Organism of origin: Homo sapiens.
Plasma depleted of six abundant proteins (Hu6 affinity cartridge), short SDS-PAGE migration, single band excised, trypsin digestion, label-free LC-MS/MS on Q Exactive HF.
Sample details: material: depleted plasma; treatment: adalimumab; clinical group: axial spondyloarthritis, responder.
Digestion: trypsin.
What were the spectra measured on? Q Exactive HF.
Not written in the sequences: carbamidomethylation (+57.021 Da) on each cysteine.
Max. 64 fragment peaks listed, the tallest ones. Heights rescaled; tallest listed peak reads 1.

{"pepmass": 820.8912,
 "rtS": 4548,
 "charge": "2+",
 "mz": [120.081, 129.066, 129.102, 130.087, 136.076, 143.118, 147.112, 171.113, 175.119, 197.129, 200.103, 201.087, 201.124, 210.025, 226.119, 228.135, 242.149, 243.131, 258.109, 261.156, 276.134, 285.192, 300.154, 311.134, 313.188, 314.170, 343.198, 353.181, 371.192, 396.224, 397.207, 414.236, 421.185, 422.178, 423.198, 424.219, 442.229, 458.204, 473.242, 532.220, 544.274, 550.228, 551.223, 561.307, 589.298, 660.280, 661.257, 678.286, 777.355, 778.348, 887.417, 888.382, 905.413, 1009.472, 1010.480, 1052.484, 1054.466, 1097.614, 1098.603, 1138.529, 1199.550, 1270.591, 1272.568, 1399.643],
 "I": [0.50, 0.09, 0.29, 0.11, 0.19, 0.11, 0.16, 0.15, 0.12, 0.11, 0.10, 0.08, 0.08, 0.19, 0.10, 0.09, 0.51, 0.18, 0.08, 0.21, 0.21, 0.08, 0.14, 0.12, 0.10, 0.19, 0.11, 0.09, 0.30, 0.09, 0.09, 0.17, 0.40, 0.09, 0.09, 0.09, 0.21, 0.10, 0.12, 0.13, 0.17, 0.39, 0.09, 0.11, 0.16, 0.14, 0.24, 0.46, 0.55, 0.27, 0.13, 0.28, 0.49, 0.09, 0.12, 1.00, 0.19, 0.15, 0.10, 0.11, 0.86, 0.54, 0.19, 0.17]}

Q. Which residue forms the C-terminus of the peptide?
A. K (lysine).

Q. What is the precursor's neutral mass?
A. In daltons, 1639.768, from (m/z − 1.00728) × 2.

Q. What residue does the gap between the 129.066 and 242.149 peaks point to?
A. Between the peaks lies a gap of 113.083, matching leucine or isoleucine (L/I), for which the residue mass is 113.084.

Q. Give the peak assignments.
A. 147.112 is y1; 261.156 is y2; 421.185 is y3; 550.228 is y4; 678.286 is y5; 777.355 is y6; 905.413 is y7; 1052.484 is y8; 1199.550 is y9; 1270.591 is y10; 129.066 is b2; 242.149 is b3; 371.192 is b4; 442.229 is b5; 589.298 is b6; 129.102 is y1-H2O; 130.087 is y1-NH3; 532.220 is y4-H2O; 660.280 is y5-H2O; 661.257 is y5-NH3; 888.382 is y7-NH3; 353.181 is b4-H2O; 424.219 is b5-H2O; 343.198 is a4; 414.236 is a5; 561.307 is a6; 143.118 is GL-CO internal; 171.113 is GL internal; 201.087 is Q[Deamidated]A internal; 228.135 is QV internal; 243.131 is LQ[Deamidated] internal; 258.109 is QE internal; 276.134 is FQ internal; 300.154 is GLQ[Deamidated] internal; 314.170 is LQ[Deamidated]A internal; 120.081 is immonium F

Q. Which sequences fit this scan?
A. AGLQ[Deamidated]AFFQVQECNK (prob. 0.99)

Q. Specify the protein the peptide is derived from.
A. Ceruloplasmin (CP, P00450), residues 346 to 359.